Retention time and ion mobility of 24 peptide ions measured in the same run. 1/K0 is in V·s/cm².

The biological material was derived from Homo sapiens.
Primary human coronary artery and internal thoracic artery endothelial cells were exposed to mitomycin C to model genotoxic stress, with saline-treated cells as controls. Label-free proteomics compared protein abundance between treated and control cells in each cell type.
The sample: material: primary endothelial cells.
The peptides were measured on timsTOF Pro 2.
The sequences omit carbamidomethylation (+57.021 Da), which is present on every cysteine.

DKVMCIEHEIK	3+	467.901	16.2	0.771
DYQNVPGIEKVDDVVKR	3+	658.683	29.4	0.893
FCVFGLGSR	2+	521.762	41.5	0.839
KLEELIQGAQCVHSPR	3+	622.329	22.6	0.908
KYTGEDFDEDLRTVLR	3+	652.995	38.2	0.905
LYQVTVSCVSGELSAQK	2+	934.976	35.5	1.187
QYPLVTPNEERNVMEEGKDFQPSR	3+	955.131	33.2	1.121
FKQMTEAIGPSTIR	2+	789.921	24.0	1.047
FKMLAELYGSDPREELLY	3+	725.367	53.6	0.926
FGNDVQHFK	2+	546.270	12.0	0.881
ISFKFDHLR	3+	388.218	25.7	0.718
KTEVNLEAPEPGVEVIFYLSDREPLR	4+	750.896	57.9	0.977
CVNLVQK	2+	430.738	11.5	0.768
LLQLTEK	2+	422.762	19.9	0.759
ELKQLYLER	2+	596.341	20.2	0.928
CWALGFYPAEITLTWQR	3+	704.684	61.9	0.963
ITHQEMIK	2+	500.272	8.3	0.871
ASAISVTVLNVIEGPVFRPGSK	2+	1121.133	59.3	1.325
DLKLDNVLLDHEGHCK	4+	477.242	29.7	0.743
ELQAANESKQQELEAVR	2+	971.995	15.4	1.168
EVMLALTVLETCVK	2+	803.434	58.9	1.112
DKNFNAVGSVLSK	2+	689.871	25.2	0.966
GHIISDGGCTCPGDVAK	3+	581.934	12.8	0.795
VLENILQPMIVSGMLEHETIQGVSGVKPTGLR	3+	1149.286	60.4	1.267